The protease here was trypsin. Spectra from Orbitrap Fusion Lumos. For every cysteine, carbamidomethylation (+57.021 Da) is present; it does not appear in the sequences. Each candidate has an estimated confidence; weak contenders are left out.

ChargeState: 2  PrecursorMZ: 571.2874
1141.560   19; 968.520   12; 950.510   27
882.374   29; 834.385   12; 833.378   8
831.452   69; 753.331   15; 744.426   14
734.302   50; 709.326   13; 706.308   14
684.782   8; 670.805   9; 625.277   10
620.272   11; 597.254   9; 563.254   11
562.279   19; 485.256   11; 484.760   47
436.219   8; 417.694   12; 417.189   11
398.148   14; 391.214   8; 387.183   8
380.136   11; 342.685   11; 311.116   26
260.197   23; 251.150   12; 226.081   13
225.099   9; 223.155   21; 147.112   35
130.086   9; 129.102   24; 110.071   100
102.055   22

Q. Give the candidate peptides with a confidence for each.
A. [Acetyl]-MHSLNQEIK
Assignment confidence: high

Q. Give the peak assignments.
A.
110.071,imm(H)
831.452,y(7)
484.760,y(8)++
147.112,y(1)
882.374,b(7)
950.510,y(8)-H2O
311.116,b(2)
129.102,y(1)-H2O
260.197,y(2)
102.055,imm(E)
562.279,parent-H2O++
1141.560,parent
753.331,b(6)
398.148,b(3)
744.426,y(6)
968.520,y(8)
380.136,b(3)-H2O
625.277,b(5)
225.099,int(HS)
130.086,y(1)-NH3

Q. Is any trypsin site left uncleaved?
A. None were missed.